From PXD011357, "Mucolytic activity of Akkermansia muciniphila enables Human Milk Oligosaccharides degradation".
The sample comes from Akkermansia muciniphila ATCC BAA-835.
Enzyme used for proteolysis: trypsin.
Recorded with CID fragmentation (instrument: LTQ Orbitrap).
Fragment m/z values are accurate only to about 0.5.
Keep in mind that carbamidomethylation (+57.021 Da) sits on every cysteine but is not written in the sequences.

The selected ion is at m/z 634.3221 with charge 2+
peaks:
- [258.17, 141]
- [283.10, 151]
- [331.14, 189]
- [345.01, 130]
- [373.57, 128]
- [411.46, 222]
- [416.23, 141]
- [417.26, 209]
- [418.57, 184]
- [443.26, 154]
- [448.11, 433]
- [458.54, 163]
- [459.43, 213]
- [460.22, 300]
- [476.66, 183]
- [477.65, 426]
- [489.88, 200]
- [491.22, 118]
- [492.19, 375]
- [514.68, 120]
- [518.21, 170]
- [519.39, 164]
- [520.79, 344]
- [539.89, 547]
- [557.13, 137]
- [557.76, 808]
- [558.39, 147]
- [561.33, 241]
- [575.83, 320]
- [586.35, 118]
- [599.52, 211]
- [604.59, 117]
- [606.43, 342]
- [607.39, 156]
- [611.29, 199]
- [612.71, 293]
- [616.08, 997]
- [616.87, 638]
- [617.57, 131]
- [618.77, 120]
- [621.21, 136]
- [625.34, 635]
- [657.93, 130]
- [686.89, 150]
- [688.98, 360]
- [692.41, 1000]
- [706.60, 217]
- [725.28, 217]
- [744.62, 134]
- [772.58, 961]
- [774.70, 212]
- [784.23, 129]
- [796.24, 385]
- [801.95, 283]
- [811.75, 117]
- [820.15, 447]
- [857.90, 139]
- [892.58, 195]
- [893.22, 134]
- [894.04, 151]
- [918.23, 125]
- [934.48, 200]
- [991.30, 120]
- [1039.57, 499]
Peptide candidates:
1. EVFSIMLDGTR (prob. 98%)
Modified residues: none | Molecular formula: C55H90N14O18S | Calculated monoisotopic mass: 1266.6278 Da | Explained intensity: 18% | Cleavages seen: 5 of 10 | Protein match: Peptidase M16 domain protein (Amuc_0576, B2UPD6) | Organism: Akkermansia muciniphila | Observed mass: 1266.630 Da | Order taken from the database: E1-V2, S4-I5, D8-R11
Assignments: 692.41 [y6], 625.34 [precursor-H2O 2+], 1039.57 [y9], 448.11 [y4], 561.33 [y5], 892.58 [y8], 258.17 [y2-H2O]